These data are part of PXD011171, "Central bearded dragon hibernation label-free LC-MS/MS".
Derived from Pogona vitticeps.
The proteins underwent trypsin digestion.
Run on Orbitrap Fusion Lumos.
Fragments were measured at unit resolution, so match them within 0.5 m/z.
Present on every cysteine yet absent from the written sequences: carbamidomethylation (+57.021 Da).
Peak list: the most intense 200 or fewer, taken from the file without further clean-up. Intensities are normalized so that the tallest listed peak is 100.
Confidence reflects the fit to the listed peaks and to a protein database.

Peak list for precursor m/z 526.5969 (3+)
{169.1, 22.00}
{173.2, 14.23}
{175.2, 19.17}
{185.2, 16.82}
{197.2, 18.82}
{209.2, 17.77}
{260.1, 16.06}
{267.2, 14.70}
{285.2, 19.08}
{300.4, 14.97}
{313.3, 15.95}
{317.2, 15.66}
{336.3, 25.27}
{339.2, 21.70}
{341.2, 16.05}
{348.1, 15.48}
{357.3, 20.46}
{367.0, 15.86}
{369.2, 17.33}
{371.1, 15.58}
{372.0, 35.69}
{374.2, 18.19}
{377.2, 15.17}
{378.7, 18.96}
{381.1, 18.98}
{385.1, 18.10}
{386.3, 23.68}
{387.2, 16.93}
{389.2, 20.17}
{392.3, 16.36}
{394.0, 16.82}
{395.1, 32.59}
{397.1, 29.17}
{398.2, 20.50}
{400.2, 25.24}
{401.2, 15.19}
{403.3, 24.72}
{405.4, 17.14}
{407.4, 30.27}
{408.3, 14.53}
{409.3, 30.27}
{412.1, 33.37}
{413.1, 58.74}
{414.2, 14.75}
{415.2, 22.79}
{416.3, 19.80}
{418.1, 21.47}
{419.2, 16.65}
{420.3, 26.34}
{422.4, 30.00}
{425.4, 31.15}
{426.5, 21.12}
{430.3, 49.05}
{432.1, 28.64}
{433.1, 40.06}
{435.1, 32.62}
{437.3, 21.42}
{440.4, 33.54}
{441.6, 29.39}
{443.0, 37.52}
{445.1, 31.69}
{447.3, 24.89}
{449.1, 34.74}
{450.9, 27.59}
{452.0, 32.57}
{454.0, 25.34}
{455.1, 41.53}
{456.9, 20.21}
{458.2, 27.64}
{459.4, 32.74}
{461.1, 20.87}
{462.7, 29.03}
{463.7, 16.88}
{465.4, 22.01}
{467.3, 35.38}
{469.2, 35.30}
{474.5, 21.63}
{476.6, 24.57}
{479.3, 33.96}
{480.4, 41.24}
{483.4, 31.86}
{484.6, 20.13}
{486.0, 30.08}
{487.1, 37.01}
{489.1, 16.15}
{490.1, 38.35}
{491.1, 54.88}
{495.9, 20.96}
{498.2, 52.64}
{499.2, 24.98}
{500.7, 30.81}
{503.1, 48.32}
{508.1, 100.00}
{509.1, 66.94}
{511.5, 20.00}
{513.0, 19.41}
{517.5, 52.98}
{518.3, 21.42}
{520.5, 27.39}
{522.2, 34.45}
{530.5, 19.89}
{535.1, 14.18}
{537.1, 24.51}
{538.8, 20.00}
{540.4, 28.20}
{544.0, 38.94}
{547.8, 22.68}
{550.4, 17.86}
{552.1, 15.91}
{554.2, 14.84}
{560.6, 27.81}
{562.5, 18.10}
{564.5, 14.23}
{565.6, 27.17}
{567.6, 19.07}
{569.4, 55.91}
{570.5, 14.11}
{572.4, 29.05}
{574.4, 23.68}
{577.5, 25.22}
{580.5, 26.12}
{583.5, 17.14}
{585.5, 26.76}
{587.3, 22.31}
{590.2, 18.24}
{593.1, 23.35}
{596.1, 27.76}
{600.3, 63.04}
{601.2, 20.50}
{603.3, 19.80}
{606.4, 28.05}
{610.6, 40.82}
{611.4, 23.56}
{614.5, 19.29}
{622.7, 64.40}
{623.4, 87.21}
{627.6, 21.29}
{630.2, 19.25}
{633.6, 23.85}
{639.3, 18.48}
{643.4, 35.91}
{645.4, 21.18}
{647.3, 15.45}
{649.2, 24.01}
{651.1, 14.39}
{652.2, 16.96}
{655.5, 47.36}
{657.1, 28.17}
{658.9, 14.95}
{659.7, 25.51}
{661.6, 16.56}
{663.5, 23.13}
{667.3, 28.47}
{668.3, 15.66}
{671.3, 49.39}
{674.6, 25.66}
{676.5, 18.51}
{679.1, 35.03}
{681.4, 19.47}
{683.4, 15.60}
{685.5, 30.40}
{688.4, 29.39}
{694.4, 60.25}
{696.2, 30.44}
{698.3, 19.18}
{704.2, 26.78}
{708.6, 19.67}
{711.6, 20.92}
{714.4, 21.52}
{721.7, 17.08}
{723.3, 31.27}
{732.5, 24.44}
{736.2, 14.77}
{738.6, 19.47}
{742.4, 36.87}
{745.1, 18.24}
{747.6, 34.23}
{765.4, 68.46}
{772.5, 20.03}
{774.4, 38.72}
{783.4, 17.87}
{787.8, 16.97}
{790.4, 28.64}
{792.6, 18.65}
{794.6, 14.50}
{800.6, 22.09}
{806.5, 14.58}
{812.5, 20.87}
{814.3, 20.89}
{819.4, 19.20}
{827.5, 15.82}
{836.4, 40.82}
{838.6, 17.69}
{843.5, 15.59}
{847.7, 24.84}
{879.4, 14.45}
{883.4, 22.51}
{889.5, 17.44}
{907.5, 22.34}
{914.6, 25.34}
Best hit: MGAVAVAAAAAATSMER - almost certain
Elemental formula: C64H112N20O22S2 | Calculated mass: 1576.7701 Da | Error: -0.8 ppm | Explained intensity: 14% | Species: Pogona vitticeps | Order taken from the database: M1-A3, A5-A7, M15-E16
Assignments: 175.2 = y1+ | 260.1 = b3+ | 372.0 = b9++ | 407.4 = b10++ | 435.1 = y3+ | 443.0 = b11++ | 490.1 = y10++ | 522.2 = y4+ | 600.3 = b7+ | 601.2 = b7+ iso1 | 610.6 = y13++ | 623.4 = y5+ | 671.3 = b8+ | 694.4 = y6+ | 742.4 = b9+ | 765.4 = y7+ | 836.4 = y8+ | 907.5 = y9+